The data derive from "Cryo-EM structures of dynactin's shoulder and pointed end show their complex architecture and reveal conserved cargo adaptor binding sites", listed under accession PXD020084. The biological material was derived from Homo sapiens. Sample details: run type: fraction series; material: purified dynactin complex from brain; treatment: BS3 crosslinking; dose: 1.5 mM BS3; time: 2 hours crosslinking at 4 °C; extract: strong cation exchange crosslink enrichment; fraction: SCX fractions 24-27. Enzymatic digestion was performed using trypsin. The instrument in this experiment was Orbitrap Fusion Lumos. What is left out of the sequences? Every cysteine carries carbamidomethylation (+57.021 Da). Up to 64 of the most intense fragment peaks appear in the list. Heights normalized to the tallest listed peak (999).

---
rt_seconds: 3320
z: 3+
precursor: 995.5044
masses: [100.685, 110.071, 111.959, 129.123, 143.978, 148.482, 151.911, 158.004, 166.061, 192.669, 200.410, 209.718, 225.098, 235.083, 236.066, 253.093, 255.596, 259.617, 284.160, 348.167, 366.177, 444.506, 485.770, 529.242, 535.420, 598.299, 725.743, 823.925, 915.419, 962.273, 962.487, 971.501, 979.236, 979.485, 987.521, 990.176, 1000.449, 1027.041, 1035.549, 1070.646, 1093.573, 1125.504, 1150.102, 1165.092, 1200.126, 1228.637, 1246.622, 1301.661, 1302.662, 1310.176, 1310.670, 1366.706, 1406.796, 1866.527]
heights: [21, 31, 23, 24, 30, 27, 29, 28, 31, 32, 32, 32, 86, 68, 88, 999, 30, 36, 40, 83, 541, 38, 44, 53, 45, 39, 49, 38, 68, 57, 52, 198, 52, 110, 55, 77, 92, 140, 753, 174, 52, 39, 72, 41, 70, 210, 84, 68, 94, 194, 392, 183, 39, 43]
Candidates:
#1 DHLYGTLDPNTREWTDGLFTHVLRK	90%
Elemental formula: C134H202N38O40
Calculated monoisotopic mass: 2983.4941 Da
Mass error: -0.9 ppm
Explained intensity: 68%
Bond coverage: 6 of 24
Organism: Homo sapiens
Observed mass: 2983.491 Da
Order not fixed by the main ion series: D1-H2, T6-D8, P9-D16, G17-K25
Assigned peaks:
110.071,Imm-H
225.098,a2
235.083,b2-H2O
253.093,b2
348.167,b3-H2O
366.177,b3
529.242,b4
915.419,b8
1027.041,y17-NH3²⁺
1035.549,y17²⁺
1070.646,y9
1200.126,y20²⁺
1228.637,y21²⁺
1301.661,y22-NH3²⁺
1310.176,y22²⁺
1310.670,y22²⁺+i
1366.706,y23²⁺